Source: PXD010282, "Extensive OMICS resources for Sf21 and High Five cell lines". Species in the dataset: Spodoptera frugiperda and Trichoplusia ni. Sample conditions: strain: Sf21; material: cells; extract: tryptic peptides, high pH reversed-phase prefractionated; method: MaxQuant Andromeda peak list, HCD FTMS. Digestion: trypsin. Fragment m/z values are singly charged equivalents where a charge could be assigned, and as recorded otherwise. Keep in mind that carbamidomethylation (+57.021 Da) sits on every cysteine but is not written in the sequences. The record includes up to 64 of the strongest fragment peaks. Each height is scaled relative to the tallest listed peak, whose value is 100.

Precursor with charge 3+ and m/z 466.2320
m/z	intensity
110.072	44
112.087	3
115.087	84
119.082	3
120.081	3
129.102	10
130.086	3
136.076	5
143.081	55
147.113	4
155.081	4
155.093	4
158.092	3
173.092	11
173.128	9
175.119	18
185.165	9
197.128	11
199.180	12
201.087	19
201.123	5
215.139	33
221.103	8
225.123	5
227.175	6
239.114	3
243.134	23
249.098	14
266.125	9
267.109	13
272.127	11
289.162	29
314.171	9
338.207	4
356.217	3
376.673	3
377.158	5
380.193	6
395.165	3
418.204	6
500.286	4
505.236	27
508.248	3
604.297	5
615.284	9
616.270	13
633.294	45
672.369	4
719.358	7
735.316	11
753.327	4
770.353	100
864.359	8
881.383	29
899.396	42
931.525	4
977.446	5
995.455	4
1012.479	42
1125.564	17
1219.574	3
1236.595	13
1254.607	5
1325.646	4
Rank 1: AAELLEHQSENR, 0.99
Molecular formula: C57H93N19O22 | Theoretical neutral mass: 1395.6743 Da | Mass error: -0.1 ppm | Share of listed intensity explained: 86% | Cleavages seen: 11 of 11
Assigned peaks:
y1: 175.119
y2: 289.162
y3: 418.204
y4: 505.236
y5: 633.294
y6: 770.353
y7: 899.396
y8: 1012.479
y9: 1125.564
y10: 1254.607
y11: 1325.646
b2: 143.081
b3: 272.127
y1-NH3: 158.092
y5-H2O: 615.284
y5-NH3: 616.270
y6-NH3: 753.327
y6-H2O^2: 376.673
y7-H2O: 881.383
y8-NH3: 995.455
y10-H2O: 1236.595
a2: 115.087
int(AE-CO): 173.092
int(LL-CO): 199.180
int(AE): 201.087
int(EL-CO): 215.139
int(EL-H2O): 225.123
int(LL): 227.175
int(EH-CO): 239.114
int(EL): 243.134
int(EH-H2O): 249.098
int(HQ): 266.125
int(EH): 267.109
int(AEL): 314.171
int(ELL-H2O): 338.207
int(ELL): 356.217
int(EHQ-H2O): 377.158
int(LEH): 380.193
int(EHQ): 395.165
int(LEHQ): 508.248
immonium H: 110.072
immonium R-NH3: 112.087